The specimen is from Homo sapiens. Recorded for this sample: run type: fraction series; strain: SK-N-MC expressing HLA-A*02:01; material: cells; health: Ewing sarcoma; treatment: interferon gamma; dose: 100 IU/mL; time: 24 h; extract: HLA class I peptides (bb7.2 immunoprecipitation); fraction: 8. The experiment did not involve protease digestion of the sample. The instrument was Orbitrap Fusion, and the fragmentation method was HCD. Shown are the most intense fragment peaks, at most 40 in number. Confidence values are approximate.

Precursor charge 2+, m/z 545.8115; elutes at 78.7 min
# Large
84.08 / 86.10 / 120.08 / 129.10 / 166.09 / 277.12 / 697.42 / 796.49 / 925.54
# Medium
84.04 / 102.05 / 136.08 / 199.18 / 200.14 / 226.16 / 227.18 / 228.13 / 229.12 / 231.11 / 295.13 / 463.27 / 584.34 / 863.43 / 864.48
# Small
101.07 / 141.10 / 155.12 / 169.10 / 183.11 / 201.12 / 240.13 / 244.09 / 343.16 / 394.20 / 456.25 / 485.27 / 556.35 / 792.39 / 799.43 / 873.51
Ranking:
#1 KLDQVLVEF, probability 0.99
Formula: C51H83N11O15; Precursor error: +1.3 ppm; Cleavages seen: 5 of 8; Protein match: Exostosin-like 3 (EXTL3, O43909); Position in protein: 390-398; Species: Homo sapiens; Measured neutral mass: 1089.608 Da; Stretches of unproven order: K1-Q4
Matched peaks:
166.09: y1
295.13: y2
394.20: y3
485.27: b4
584.34: b5
697.42: b6
796.49: b7
925.54: b8
463.27: b8++
277.12: y2-H2O
556.35: a5
200.14: internal QV-CO
201.12: internal LD-CO
228.13: internal QV
229.12: internal LD
244.09: internal DQ
343.16: internal DQV
456.25: internal LDQV
84.04: imm. E-H2O
84.08: imm. K-NH3
86.10: imm. L/I
101.07: imm. Q
102.05: imm. E
120.08: imm. F